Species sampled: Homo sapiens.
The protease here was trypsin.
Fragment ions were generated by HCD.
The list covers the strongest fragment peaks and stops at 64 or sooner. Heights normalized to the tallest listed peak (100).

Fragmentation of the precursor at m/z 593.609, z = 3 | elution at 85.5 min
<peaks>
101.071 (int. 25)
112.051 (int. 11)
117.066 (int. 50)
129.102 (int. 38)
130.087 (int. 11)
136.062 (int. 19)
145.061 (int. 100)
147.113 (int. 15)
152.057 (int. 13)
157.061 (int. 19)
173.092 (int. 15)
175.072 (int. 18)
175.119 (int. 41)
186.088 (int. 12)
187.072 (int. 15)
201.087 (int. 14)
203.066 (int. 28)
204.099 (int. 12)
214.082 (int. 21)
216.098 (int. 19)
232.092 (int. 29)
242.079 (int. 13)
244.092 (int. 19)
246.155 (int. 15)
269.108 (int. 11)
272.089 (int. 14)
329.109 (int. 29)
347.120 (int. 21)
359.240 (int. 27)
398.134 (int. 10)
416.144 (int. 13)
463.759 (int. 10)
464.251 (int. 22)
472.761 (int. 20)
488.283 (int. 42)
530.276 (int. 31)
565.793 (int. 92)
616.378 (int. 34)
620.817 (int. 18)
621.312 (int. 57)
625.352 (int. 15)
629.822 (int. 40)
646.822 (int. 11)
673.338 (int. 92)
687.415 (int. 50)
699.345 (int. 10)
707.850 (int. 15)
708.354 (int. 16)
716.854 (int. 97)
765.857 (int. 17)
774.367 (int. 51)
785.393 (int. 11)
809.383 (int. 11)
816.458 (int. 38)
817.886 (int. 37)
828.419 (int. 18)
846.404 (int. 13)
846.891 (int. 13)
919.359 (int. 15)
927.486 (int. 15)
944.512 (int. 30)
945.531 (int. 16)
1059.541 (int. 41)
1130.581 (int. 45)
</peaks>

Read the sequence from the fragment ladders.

Precursor: m/z 593.609; charge: 3+; neutral mass: 1777.805 Da.

From the C-terminus, the y series, with water plus one proton (19.018) as its origin:
y1 175.119: +156.101 = R
y2 246.155: +71.036 = A
y3 359.240: +113.085 = L/I
y4 488.283: +129.043 = E
y5 616.378: +128.095 = K
y6 687.415: +71.037 = A
y7 816.458: +129.043 = E
y8 944.512: +128.054 = Q
y9 1059.541: +115.029 = D
y10 1130.581: +71.040 = A
Beyond the last y ion, up to the whole peptide (MH+): 648.23 = a gap, not read here

Series: b; read from: N-terminus; start: a proton (1.007):
b2 145.061: +144.054 = a gap that could be G + S
b3 232.092: +87.031 = S
b4 347.120: +115.028 = D

From b 347.120, y 1130.581 and the neutral mass: 302.12 = a gap, not read here

That gives [144.054 Da]SD[302.12 Da]ADQEAKELAR; these steps do not settle the rest. L stands for leucine or isoleucine, which have the same mass.

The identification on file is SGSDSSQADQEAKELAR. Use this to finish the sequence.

Gap 144.054 -> SG (144.053)
Gap 302.12 -> SSQ (302.123)
The peptide's calculated mass is 1777.808 Da.

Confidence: almost certain
Peak labels: 145.061 (b2), 716.854 (y13++), 673.338 (y12++), 565.793 (y10++), 621.312 (y11-NH3++), 774.367 (y14++), 687.415 (y6), 117.066 (a2), 1130.581 (y10), 488.283 (y4), 175.119 (y1), 1059.541 (y9), 629.822 (y11++), 816.458 (y7), 817.886 (y15++), 616.378 (y5), 530.276 (y9++), 944.512 (y8), 329.109 (b4-H2O), 232.092 (b3), 203.066 (internal SD), 359.240 (y3), 101.071 (Imm-Q), 464.251 (y8-NH3++), 347.120 (b4), 214.082 (b3-H2O), 472.761 (y8++), 216.098 (internal SQ), 157.061 (internal SS-H2O), 244.092 (internal DQ), 175.072 (internal SS), 620.817 (y11-H2O++), 765.857 (y14-NH3++), 708.354 (y13-H2O++ isotope), 187.072 (internal AD), 927.486 (y8-NH3), 173.092 (internal EA-CO), 246.155 (y2), 707.850 (y13-H2O++), 201.087 (internal EA), 416.144 (b5-H2O), 204.099 (a3), 463.759 (y8-H2O++)